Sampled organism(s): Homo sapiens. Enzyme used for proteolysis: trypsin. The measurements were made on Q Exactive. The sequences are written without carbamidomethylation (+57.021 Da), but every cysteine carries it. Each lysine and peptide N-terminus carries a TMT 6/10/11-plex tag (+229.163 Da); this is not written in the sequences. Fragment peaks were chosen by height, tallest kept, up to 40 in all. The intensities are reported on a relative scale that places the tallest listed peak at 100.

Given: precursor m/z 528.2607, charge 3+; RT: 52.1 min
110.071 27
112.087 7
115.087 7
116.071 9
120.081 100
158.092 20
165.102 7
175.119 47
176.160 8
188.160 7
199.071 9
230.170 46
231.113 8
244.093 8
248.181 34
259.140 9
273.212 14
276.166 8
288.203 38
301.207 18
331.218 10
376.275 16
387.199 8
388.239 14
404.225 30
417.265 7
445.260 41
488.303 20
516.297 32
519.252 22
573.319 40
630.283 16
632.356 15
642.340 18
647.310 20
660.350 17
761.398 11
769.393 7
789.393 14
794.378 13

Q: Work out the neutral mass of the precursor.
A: It is 1581.760 Da, since (m/z − 1.00728) × 3 gives that value.

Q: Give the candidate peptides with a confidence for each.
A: ASGAGSEFQDQTR
Estimated confidence: high
Next best: nothing close

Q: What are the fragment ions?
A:
F immonium: 120.081
y1: 175.119
cleaved tag: 230.170
b3: 445.260
b5: 573.319
b4: 516.297
y3: 404.225
y4: 519.252
y5: 647.310
a4: 488.303
y1-NH3: 158.092
b1: 301.207
b6-H2O: 642.340
b6: 660.350
y5-NH3: 630.283
a6: 632.356
b7: 789.393
a1: 273.212
b2: 388.239
y6: 794.378
a7: 761.398
y2-NH3: 259.140
y2: 276.166
y3-NH3: 387.199
internal-QD: 244.093
R-NH3 immonium: 112.087
a3: 417.265

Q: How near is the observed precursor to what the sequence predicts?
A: The error is +1.1 ppm, given a calculated m/z of 528.2601.

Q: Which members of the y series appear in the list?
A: y1, y2, y3, y4, y5 and y6.

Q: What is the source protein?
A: Nucleolar MIF4G domain-containing protein 1 (NOM1, Q5C9Z4), residues 532 to 544.